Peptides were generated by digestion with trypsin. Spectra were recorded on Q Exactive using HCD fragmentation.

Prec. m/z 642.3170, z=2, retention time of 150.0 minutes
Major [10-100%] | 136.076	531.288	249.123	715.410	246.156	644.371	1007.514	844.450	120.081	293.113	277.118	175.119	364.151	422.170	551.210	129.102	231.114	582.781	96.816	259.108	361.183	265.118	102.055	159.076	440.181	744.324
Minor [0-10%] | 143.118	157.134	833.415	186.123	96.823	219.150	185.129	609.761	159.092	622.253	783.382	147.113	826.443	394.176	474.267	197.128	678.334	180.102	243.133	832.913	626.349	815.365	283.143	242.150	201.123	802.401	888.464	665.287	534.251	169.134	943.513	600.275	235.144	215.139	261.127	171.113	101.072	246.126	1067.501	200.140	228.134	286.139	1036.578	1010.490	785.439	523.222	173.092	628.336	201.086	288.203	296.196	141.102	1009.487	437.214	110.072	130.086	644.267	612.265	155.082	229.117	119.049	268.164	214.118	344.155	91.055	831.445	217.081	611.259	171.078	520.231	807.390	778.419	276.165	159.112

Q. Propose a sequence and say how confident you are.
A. EFYEALGLDAR, 99%

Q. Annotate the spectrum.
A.
102.055,a1
120.081,immonium F
136.076,immonium Y
143.118,internal LG-CO
157.134,internal AL-CO
171.113,internal LG
173.092,internal EA-CO
175.119,y1
185.129,internal AL
201.086,internal EA
201.123,internal LD-CO
229.117,internal LD
242.150,internal ALG
246.156,y2
249.123,a2
259.108,b2-H2O
265.118,internal YE-CO
277.118,b2
286.139,internal GLD
293.113,internal YE
344.155,y3-NH3
361.183,y3
364.151,internal YEA
422.170,b3-H2O
440.181,b3
474.267,y4
531.288,y5
551.210,b4-H2O
622.253,b5-H2O
644.371,y6
715.410,y7
826.443,y8-H2O
844.450,y8
1007.514,y9

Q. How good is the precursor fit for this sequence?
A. The expected m/z is 642.3170, making the error +0.1 ppm.

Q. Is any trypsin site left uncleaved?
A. The peptide contains none.

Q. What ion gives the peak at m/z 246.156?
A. m/z 246.156 is assigned as y2, that is, the last 2 residues (AR), charge 1+.

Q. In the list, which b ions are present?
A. b2 and b3.